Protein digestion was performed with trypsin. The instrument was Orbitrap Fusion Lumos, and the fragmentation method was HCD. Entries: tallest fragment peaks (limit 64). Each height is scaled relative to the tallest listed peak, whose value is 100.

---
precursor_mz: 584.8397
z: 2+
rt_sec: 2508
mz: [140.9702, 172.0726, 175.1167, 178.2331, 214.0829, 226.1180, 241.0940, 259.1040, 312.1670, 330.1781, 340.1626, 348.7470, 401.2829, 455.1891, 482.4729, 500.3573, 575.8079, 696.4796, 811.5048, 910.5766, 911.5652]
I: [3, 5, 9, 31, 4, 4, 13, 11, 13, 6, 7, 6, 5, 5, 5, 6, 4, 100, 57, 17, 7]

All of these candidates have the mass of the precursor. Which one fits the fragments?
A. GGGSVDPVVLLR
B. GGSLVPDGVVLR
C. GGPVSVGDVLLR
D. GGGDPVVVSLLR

Answer: A
Matched b and y ion counts: 9 for A, 1 for B, 3 for C and 3 for D.

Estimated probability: 0.99
Interpreted peaks: y1 +R = 175.1167, y3 +LL = 401.2829, y4 +V = 500.3573, y6 +PV = 696.4796, y6^2 = 348.7470, y7 +D = 811.5048, y8 +V = 910.5766, b3 +GGG = 172.0726, b4 +S = 259.1040, b4-H2O = 241.0940, b5-H2O = 340.1626, b6-H2O = 455.1891